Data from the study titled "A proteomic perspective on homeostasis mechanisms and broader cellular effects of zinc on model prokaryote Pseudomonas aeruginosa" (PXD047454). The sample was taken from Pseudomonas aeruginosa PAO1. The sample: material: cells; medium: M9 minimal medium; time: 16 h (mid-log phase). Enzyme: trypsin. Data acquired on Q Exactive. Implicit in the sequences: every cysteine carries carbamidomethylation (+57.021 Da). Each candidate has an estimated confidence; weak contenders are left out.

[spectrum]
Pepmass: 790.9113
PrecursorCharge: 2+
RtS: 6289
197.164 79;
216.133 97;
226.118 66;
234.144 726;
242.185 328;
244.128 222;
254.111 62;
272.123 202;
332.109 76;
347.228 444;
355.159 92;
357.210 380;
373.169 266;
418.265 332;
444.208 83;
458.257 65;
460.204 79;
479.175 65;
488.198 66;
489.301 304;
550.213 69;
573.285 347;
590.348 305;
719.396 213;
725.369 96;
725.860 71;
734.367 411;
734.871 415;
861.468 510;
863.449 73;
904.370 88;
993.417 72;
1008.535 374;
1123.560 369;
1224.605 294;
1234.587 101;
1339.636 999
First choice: IKDTDFAAETAALSK (confident, 99%)
Modifications: none
Calculated mass: 1579.8094 Da
Intensity explained: 92%
Bonds covered: 12 of 14
Source protein: B-type flagellin (fliC, P72151)
Protein positions: 447-461
Organism: Pseudomonas aeruginosa
Neutral mass: 1579.808 Da
Ion assignments:
234.144,y2
347.228,y3
418.265,y4
489.301,y5
590.348,y6
719.396,y7
861.468,y9
1008.535,y10
1123.560,y11
1224.605,y12
1339.636,y13
734.367,y14^2
242.185,b2
357.210,b3
458.257,b4
573.285,b5
1234.587,b12
216.133,y2-H2O
725.369,y14-H2O^2
725.860,y14-NH3^2
244.128,internal KD
254.111,internal AAE-H2O
272.123,internal AAE
332.109,internal DTD
373.169,internal AAET
460.204,internal KDTD
479.175,internal DTDF
734.871,y14^2 iso1